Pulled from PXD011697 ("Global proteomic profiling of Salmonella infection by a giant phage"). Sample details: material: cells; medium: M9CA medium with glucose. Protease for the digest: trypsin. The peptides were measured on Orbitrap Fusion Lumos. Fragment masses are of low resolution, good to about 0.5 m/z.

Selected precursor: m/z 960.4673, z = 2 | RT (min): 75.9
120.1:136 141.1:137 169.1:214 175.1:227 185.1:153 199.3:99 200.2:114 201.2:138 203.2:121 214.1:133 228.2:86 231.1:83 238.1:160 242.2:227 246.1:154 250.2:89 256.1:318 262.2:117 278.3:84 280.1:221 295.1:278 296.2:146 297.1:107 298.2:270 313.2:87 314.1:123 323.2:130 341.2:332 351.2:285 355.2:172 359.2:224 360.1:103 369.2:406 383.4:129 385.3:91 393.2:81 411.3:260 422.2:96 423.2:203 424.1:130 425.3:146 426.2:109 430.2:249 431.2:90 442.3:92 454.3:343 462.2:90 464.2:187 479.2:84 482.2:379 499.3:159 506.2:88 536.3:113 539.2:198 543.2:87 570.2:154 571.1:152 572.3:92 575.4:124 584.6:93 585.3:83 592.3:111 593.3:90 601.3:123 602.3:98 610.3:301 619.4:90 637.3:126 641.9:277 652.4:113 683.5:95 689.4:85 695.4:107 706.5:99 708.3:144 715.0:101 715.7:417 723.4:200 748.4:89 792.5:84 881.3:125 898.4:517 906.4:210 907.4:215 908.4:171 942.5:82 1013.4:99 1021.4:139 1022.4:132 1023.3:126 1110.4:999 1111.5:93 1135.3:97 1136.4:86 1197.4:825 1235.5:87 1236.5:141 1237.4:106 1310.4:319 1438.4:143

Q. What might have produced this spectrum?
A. APSLLQLSPDW[Trp->Kynurenin]ATNSC[Carbamidomethyl]R
Confidence: 90%

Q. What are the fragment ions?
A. 175.1 -> y1 +R | 422.2 -> y3 +SC[Carbamidomethyl] | 536.3 -> y4 +N | 637.3 -> y5 +T | 708.3 -> y6 +A | 898.4 -> y7 +W[Trp->Kynurenin] | 1013.4 -> y8 +D | 1110.4 -> y9 +P | 1197.4 -> y10 +S | 1310.4 -> y11 +L | 1438.4 -> y12 +Q | 169.1 -> b2 +AP | 256.1 -> b3 +S | 369.2 -> b4 +L | 482.2 -> b5 +L | 610.3 -> b6 +Q | 723.4 -> b7 +L | 881.3 -> y7-NH3 | 238.1 -> b3-H2O | 351.2 -> b4-H2O | 464.2 -> b5-H2O | 592.3 -> b6-H2O | 792.5 -> b8-H2O | 141.1 -> a2 | 341.2 -> a4 | 454.3 -> a5 | 695.4 -> a7 | 1111.5 -> y9 isotope

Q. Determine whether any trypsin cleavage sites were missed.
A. No site was missed.